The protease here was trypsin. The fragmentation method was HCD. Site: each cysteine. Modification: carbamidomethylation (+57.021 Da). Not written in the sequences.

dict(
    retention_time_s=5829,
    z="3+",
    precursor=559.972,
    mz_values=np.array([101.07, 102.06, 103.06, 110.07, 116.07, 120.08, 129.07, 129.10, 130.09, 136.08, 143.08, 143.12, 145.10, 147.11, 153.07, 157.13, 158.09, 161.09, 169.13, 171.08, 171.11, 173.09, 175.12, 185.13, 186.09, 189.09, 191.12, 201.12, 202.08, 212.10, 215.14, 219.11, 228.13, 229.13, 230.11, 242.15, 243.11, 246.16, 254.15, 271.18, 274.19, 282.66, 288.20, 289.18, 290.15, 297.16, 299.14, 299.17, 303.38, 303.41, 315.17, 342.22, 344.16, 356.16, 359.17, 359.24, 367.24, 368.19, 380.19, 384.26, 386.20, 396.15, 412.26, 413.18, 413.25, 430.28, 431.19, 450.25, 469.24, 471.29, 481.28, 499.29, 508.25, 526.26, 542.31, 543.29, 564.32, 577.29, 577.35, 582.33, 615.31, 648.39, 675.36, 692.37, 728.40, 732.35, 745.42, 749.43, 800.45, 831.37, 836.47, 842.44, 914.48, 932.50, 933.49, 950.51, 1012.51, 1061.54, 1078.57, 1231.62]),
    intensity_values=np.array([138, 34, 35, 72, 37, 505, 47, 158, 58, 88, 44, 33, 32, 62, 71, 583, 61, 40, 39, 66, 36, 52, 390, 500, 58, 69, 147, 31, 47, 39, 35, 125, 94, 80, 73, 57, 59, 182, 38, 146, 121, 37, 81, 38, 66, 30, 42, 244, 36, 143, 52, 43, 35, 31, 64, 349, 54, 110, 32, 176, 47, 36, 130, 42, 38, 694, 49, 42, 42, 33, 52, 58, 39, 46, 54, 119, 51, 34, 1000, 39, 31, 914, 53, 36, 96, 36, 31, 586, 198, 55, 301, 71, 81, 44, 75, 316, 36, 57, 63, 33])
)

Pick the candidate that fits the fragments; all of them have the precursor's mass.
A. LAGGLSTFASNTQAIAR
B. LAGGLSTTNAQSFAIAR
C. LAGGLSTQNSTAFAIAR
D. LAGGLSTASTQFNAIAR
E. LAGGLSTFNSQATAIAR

C.

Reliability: 0.99
Peak identities: 101.07 immonium Q; 120.08 immonium F; 129.07 internal AG; 143.12 internal GL-CO; 145.10 internal TA-CO; 157.13 a2; 158.09 y1-NH3; 161.09 internal ST-CO; 171.08 internal ST-H2O; 171.11 internal GL; 173.09 internal TA; 175.12 y1; 185.13 b2; 186.09 internal AGG; 189.09 internal ST; 191.12 internal AF-CO; 201.12 internal LS; 202.08 internal NS; 212.10 internal TQ-H2O; 219.11 internal AF; 228.13 internal GGL; 229.13 y2-NH3; 230.11 internal TQ; 242.15 b3; 243.11 internal QN; 246.16 y2; 271.18 a4; 289.18 y5++; 290.15 internal AFA; 299.17 b4; 315.17 internal GGLS; 342.22 y3-NH3; 344.16 internal TQN; 359.24 y3; 384.26 a5; 412.26 b5; 413.25 y4-NH3; 430.28 y4; 431.19 internal STQN; 471.29 a6; 481.28 b6-H2O; 499.29 b6; 577.35 y5; 582.33 b7-H2O; 648.39 y6; 728.40 b8; 749.43 y7; 836.47 y8; 842.44 b9; 932.50 y9-H2O; 933.49 y9-NH3; 950.51 y9; 1012.51 b11-H2O; 1061.54 y10-NH3; 1078.57 y10